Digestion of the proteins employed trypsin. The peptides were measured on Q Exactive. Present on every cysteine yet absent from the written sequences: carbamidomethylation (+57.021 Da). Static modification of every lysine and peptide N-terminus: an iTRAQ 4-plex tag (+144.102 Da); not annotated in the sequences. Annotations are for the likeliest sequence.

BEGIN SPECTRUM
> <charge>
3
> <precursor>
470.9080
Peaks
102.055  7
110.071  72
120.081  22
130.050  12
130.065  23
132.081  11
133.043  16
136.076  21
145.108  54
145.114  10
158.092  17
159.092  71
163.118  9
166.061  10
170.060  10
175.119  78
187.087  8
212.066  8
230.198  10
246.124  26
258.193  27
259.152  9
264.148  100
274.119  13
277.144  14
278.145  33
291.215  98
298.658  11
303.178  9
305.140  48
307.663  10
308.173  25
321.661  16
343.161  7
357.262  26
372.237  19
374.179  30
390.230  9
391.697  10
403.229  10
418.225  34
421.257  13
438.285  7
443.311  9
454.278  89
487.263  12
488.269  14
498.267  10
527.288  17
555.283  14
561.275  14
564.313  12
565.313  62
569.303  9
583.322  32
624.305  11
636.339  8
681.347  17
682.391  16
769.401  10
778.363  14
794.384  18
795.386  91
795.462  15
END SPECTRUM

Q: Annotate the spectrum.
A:
ion	m/z
y1+	291.215
y2+	454.278
y3+	583.322
y4+	769.401
b1+	305.140
b2+	418.225
b3+	555.283
b3++	278.145
b4++	321.661
y3-H2O+	565.313
b4-H2O+	624.305
a1+	277.144
a2+	390.230
a3+	527.288
internal-SW-CO	246.124
internal-SW	274.119
imm(E)	102.055
imm(H)	110.071
imm(C(cam))	133.043
imm(Y)	136.076
imm(W)	159.092
tag ion	145.108

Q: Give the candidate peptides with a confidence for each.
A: CLHSWEYK
Match probability: 99%

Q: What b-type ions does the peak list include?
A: b1, b2, b3 and b4.

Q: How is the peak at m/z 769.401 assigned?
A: m/z 769.401 is identified as y4+, representing the last 4 residues (WEYK), charge 1+.

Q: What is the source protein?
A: Flavin-containing monooxygenase (Gm4846, B2RWH8), residues 171 to 178.